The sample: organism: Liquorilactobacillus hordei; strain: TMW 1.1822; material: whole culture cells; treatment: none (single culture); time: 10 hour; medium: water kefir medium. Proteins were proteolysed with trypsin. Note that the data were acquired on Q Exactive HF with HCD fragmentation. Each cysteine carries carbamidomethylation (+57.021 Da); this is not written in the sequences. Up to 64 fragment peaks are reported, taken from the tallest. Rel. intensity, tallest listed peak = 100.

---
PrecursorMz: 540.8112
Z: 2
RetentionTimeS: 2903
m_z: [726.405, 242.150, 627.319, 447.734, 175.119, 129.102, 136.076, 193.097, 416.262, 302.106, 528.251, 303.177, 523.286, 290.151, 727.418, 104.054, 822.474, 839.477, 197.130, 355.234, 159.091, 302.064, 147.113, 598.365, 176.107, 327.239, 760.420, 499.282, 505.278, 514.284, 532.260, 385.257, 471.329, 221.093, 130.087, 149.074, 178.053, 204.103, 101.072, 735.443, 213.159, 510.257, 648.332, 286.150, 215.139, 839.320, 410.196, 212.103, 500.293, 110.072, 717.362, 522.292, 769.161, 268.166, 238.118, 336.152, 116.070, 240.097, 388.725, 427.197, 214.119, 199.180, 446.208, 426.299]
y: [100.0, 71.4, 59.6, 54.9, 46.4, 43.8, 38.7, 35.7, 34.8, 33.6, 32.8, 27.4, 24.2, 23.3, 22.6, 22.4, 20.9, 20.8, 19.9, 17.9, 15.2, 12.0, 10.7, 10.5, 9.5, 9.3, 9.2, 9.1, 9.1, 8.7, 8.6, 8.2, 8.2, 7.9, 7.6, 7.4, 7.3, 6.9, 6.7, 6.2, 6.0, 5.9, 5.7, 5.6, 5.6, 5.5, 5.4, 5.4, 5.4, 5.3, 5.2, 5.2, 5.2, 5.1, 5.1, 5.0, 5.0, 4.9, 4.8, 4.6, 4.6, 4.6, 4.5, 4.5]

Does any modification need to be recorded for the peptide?
No modification to report.

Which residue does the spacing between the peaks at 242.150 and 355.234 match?
gap=113.084; residue=leucine or isoleucine (L/I); residue mass=113.084

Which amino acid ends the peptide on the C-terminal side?
R, arginine.

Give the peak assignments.
175.119 → y1
290.151 → y2
528.251 → y4
627.319 → y5
839.477 → y7
242.150 → b3
355.234 → b4
101.072 → a2
327.239 → a4
110.072 → imm(H)

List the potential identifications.
GALLVVTHDR (prob. 0.99)